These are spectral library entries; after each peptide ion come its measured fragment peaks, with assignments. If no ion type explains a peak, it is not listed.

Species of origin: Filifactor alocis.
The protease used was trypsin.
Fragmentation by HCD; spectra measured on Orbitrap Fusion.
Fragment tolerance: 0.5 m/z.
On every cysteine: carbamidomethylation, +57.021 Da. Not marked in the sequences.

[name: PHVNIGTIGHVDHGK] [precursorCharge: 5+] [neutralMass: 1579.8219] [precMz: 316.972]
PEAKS
147.08(25.3%) "y1+"
186.15(18.3%) "y2-H2O+"
187.12(24.1%) "y2-NH3+"
204.04(70.8%) "y2+"
224.88(13.5%) "b4++"
235.09(100.0%) "b2+"
281.12(7.1%) "b5++"
334.17(17.9%) "b3+"
341.19(19.5%) "y3+"
375.31(33.6%) "y7++"
431.83(18.2%) "y8++"
448.16(10.8%) "b4+"
456.24(15.2%) "y4+"
555.27(18.5%) "y5+"
556.25(7.1%) "y5+ iso1"
731.32(7.4%) "y7-H2O+"
749.33(7.2%) "y7+"
How sure: 0.99